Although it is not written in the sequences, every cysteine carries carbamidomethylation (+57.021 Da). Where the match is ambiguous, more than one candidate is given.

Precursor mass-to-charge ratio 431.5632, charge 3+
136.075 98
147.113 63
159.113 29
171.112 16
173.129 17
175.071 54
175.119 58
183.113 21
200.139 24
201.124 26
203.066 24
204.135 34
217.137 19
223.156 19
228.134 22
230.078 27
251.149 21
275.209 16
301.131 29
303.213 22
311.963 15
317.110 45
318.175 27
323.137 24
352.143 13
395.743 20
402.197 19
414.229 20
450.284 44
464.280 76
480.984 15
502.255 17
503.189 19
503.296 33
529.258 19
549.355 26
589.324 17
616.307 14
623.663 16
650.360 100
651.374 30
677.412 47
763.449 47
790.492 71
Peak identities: 175.119 (y1), 303.213 (y2), 450.284 (y3), 549.355 (y4), 677.412 (y5), 790.492 (y6), 464.280 (y7(2+)), 589.324 (y9(2+)), 203.066 (b2), 503.189 (b4), 175.071 (a2), 200.139 (int. QV-28), 223.156 (int. HL-28), 228.134 (int. QV), 251.149 (int. HL), 301.131 (int. YH), 503.296 (int. QVFK), 136.075 (imm Y)
Putative peptide: DSYHLQVFKR
Est. probability: 99%
Competing matches: -
Chemical formula: C59H89N17O16; Calculated mass: 1291.6673 Da; Precursor mass error: +0.3 ppm; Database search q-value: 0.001; Precursor neutral mass: 1291.668 Da; Order not shown by the fragments: none

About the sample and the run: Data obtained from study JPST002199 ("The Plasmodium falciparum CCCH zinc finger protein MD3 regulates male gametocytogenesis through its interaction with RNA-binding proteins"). Sample conditions: organism: Plasmodium falciparum. Digestion was done with trypsin. MS/MS fragmentation: HCD.